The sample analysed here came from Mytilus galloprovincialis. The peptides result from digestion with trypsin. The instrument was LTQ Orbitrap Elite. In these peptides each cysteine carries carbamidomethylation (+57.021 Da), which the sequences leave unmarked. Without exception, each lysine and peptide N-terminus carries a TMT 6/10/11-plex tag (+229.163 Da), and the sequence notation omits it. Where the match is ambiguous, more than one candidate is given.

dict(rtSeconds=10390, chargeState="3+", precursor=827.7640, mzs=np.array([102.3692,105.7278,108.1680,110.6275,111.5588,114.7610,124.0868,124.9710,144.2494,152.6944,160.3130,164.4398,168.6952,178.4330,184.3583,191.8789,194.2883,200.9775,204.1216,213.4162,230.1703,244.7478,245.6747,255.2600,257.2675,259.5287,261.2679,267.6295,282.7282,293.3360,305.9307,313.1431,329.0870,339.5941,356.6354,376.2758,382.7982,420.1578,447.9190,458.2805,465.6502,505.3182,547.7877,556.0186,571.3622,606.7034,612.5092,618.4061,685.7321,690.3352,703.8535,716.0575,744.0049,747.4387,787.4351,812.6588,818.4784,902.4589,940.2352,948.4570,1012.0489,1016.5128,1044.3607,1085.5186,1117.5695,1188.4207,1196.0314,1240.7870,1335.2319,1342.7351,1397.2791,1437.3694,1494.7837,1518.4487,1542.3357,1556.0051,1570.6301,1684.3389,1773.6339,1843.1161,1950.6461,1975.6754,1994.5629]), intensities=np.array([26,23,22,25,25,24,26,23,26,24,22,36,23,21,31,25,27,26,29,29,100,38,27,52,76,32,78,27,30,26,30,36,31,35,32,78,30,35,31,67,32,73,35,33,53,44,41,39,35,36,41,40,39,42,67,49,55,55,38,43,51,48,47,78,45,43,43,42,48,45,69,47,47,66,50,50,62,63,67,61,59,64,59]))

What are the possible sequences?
{"LDITDDNSVDQAFAEIEK": 0.99}

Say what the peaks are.
230.1703 tag ion, 1085.5186 b8-H2O, 376.2758 y1, 505.3182 y2, 458.2805 b2, 787.4351 b5, 902.4589 b6, 818.4784 y5, 571.3622 b3, 1016.5128 b7, 747.4387 y4, 618.4061 y3

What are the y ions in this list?
y1, y2, y3, y4 and y5.

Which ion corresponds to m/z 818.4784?
At m/z 818.4784: y5, corresponding to the last 5 residues (AEIEK), charge 1+.

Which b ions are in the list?
b2, b3, b5, b6 and b7.